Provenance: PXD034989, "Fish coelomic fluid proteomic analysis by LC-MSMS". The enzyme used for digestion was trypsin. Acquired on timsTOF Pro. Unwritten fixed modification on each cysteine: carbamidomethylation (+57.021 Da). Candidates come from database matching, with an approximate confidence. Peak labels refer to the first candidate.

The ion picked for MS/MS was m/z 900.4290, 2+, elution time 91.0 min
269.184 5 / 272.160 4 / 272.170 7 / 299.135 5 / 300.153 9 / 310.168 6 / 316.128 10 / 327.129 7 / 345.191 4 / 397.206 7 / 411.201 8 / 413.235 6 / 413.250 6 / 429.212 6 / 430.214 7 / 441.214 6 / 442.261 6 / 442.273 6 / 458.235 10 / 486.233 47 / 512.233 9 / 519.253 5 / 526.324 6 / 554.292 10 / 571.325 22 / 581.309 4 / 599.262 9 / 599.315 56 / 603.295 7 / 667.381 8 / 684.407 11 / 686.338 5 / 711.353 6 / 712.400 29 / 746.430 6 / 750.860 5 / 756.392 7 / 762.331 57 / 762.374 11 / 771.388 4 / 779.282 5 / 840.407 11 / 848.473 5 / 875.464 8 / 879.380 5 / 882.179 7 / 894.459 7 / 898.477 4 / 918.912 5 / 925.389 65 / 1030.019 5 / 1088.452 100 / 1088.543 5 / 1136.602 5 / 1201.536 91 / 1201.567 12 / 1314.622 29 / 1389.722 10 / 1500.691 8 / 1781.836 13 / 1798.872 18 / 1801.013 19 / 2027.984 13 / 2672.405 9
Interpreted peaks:
m/z 397.21: y3 +SYK
m/z 512.23: y4 +D
m/z 599.26: y5 +S
m/z 762.33: y6 +Y
m/z 925.39: y7 +Y
m/z 1088.45: y8 +Y
m/z 1201.54: y9 +I
m/z 1314.62: y10 +I
m/z 1500.69: y11 +W
m/z 750.86: y11++
m/z 300.15: b3 +GLE
m/z 486.23: b4 +W
m/z 599.32: b5 +I
m/z 712.40: b6 +I
m/z 875.46: b7 +Y
m/z 581.31: b5-H2O
m/z 272.16: a3
m/z 458.24: a4
m/z 571.33: a5
m/z 684.41: a6
m/z 316.13: int. EW
m/z 411.20: int. LEW-H2O
m/z 413.25: int. WII
m/z 429.21: int. LEW
Ranked matches:
* GLEWIIYYYSDSYK: confident, 99%
Monoisotopic mass: 1798.8454 Da | Precursor mass error: -1.1 ppm | Cleavages seen: 9 of 13 | Precursor neutral mass: 1798.843 Da